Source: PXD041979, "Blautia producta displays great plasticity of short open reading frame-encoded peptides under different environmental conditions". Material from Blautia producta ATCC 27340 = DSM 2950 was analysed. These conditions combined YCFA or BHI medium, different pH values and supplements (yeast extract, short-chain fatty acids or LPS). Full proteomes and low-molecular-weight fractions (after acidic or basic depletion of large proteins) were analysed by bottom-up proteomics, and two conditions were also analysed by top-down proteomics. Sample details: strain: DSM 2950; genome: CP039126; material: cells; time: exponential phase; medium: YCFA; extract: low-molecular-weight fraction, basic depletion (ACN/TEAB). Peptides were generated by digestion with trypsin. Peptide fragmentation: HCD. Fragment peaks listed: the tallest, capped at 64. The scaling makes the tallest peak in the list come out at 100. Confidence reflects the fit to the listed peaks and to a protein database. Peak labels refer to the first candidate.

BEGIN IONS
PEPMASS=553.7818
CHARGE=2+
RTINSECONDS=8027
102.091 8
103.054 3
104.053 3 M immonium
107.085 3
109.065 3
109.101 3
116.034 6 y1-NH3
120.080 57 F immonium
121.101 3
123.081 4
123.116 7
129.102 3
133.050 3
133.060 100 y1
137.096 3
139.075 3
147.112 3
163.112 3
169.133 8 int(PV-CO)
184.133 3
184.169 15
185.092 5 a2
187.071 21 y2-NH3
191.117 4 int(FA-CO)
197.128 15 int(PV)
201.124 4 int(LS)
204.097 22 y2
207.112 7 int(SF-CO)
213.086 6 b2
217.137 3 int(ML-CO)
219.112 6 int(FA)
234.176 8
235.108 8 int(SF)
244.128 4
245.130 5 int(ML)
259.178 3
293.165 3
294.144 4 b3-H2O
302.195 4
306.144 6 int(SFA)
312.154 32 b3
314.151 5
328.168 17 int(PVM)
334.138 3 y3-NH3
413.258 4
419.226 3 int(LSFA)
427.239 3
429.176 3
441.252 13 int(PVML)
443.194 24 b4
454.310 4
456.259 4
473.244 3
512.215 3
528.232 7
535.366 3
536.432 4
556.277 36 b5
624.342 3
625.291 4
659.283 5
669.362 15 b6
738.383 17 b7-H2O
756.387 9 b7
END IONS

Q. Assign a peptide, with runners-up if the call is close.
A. DPVMLLSFAN
Assignment confidence: 0.99
Other contenders: none

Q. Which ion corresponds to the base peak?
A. The ion y1 accounts for m/z 133.060: the last residue (N), charge 1+.

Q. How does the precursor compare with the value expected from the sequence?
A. Calc. m/z 553.7812, error +1.1 ppm.

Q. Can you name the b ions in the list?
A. b2, b3, b4, b5, b6 and b7.

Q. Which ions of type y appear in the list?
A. y1 and y2.